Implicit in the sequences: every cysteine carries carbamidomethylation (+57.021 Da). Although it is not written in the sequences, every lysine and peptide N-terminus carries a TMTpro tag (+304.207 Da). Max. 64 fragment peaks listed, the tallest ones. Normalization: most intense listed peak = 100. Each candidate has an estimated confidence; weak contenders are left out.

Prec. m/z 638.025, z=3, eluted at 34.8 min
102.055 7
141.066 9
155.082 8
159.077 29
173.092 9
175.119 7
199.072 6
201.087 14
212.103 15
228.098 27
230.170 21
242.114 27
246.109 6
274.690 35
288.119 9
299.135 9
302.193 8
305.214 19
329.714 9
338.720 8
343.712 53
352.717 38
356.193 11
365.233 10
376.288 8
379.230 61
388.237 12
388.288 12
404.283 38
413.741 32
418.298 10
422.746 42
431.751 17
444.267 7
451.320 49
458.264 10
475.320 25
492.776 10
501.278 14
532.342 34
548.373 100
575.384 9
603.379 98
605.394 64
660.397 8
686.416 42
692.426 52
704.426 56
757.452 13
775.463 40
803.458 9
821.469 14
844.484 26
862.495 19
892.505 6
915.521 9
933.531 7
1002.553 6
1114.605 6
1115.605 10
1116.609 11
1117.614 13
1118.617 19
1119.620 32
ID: VAGATASASAESGPK
Reliability: high
Lower-ranked matches: none found
Formula: C69[13C]14H140N18[15N]4O28; Calculated mass: 1911.0559 Da; Explained intensity: 64%; Bond coverage: 14 of 14; Stretches of unproven order: none
Labelled peaks: y2 = 548.373, b4 = 603.379, y3 = 605.394, b5 = 704.426, y4 = 692.426, y1 = 451.320, b5-H2O = 686.416, b6 = 775.463, b1 = 404.283, y2^2 = 274.690, b3 = 532.342, internal AS = 159.077, internal SAS-H2O = 228.098, internal SGP = 242.114, b7-H2O = 844.484, b2 = 475.320, whole tag = 305.214, b7 = 862.495, y5 = 821.469, internal AE = 201.087, b6-H2O = 757.452, internal AS-H2O = 141.066, internal SAE = 288.119, a4 = 575.384, b8-H2O = 915.521, y5-H2O = 803.458, internal AT = 173.092, internal GP = 155.082, a1 = 376.288, b8 = 933.531, E immonium = 102.055, b9-H2O = 1002.553, y6 = 892.505, internal SAS = 246.109

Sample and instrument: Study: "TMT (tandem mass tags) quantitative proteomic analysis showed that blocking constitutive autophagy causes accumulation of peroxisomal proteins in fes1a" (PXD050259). Sample origin: Arabidopsis thaliana. Conditions of this sample: material: seedlings; medium: MS solid medium. Digest: trypsin. Measured on Q Exactive HF (HCD).